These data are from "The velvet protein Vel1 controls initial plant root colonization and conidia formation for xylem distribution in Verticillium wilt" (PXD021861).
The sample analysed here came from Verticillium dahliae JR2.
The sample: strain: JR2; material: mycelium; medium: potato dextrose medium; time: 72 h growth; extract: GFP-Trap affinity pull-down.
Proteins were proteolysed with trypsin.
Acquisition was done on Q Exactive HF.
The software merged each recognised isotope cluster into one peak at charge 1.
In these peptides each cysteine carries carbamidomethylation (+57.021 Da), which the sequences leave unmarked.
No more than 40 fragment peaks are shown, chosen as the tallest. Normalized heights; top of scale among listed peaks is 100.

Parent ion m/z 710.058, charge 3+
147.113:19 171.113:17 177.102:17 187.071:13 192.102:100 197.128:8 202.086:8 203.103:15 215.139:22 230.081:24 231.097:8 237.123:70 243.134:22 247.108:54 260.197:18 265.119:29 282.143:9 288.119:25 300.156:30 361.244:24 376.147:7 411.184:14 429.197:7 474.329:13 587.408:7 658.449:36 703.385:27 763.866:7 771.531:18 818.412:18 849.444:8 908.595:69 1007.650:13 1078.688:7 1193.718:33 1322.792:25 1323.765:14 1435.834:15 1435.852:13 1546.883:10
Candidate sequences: {"YTEGLELEDAVHIALLTLK": 0.99}
Molecular formula: C97H158N22O31; Calculated monoisotopic mass: 2127.1463 Da; Bonds covered: 13 of 18; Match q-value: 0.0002; From protein: Proteasome subunit alpha type (BJF96_g337, A0A2J8E143); Position in protein: 206-224; Organism: Verticillium dahliae; Neutral mass: 2127.152 Da; Residues whose order the peaks leave open: Y1-T2, E3-E6, L7-E8
Explained peaks: 147.113 [y1] | 171.113 [internal-GL] | 187.071 [internal-EG] | 197.128 [internal-LT-H2O] | 203.103 [internal-TE-CO] | 215.139 [internal-LT] | 231.097 [internal-TE] | 237.123 [a2] | 243.134 [internal-LE] | 247.108 [b2-H2O] | 260.197 [y2] | 265.119 [b2] | 282.143 [internal-EGL-H2O] | 288.119 [internal-TEG] | 300.156 [internal-EGL] | 361.244 [y3] | 376.147 [b3-H2O] | 429.197 [internal-EGLE] | 474.329 [y4] | 587.408 [y5] | 658.449 [y6] | 771.531 [y7] | 908.595 [y8] | 1007.650 [y9] | 1078.688 [y10] | 1193.718 [y11] | 1435.852 [y13] | 1546.883 [y14-H2O]